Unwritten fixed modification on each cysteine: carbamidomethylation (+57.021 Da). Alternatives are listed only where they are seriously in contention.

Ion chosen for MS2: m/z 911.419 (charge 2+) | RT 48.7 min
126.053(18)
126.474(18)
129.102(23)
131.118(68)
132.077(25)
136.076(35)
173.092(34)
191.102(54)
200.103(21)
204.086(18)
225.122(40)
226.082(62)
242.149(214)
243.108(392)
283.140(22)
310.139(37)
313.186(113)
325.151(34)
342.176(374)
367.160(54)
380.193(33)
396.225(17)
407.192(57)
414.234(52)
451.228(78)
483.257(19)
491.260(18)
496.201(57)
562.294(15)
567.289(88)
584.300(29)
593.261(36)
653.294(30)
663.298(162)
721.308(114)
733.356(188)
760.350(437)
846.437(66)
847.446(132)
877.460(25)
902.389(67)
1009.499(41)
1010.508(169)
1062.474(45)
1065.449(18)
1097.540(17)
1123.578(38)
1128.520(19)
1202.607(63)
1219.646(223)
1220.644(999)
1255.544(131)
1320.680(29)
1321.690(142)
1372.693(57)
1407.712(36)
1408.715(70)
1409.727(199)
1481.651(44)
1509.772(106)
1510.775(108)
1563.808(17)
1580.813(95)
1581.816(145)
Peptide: NQVPQPGPDEPPPDYTA, 90%
Formula: C80H116N20O29 | Intensity explained: 34% | Backbone bonds with an ion: 6 of 16 | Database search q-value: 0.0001 | Taxon: Sordaria macrospora | Precursor neutral mass: 1820.823 Da
Matched peaks:
immonium Y 136.076
y2-H2O+ 173.092
y2+ 191.102
b2-NH3+ 226.082
b2+ 243.108
int. QPG 283.140
int. PPD 310.139
b3-NH3+ 325.151
b3+ 342.176
int. PGPD 367.160
int. PQPG 380.193
int. PPPD 407.192
int. PGPDE 496.201
b5+ 567.289
y6+ 663.298
y7+ 760.350
b10+ 1062.474
y12+ 1255.544
Looks chimeric with: LQATSTPLYLGNAGTASR (2+, m/z 910.98): b2+ 242.149, b3+ 313.186, b4+ 414.234, y5+ 491.260, y6+ 562.294, y8+ 733.356, y9+ 846.437, y10+ 1009.499, y12+ 1219.646, y13+ 1320.680, y14+ 1407.712

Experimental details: Taxon: Sordaria macrospora. The sample: strain: R19027 (wild type); genotype: wild type; genome: PRJNA391581; material: mycelium; time: 7 days; medium: BMM liquid medium; method: trypsin digestion, pH 8. Enzyme used for proteolysis: trypsin.